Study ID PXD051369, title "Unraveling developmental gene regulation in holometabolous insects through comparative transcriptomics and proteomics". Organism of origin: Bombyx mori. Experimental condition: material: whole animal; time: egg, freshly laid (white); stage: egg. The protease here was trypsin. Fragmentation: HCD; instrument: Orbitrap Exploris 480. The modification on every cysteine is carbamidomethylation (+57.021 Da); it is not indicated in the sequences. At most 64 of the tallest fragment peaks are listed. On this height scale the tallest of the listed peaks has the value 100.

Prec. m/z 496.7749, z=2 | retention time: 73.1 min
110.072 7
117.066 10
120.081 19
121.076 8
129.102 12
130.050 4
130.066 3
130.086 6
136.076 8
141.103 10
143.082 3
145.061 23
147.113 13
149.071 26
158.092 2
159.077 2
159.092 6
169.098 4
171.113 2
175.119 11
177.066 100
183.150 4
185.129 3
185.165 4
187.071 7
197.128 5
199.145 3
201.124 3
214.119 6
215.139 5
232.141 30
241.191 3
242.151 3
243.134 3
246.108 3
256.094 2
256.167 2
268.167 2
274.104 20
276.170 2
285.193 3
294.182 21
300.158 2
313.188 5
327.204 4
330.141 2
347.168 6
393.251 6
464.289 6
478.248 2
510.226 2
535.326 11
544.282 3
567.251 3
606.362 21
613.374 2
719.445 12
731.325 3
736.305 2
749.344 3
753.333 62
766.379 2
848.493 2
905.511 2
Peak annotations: 147.11 [y1 +K], 294.18 [y2 +F], 393.25 [y3 +V], 464.29 [y4 +A], 535.33 [y5 +A], 268.17 [y5 2+], 606.36 [y6 +A], 719.45 [y7 +L], 848.49 [y8 +E], 905.51 [y9 +G], 145.06 [b2 +SG], 274.10 [b3 +E], 129.10 [y1-H2O], 130.09 [y1-NH3], 276.17 [y2-H2O], 256.09 [b3-H2O], 117.07 [a2], 246.11 [a3], 214.12 [int. AAA], 242.15 [int. AAV], 256.17 [int. LAA], 300.16 [int. GEL], 313.19 [int. AAAV], 327.20 [int. LAAA], 120.08 [F immonium]
Plausible peptides:
1. SGELAAAVFK - almost certain, 99%
Mods: none | Matched intensity: 37% | Bonds covered: 9 of 9 | Measured neutral mass: 991.535 Da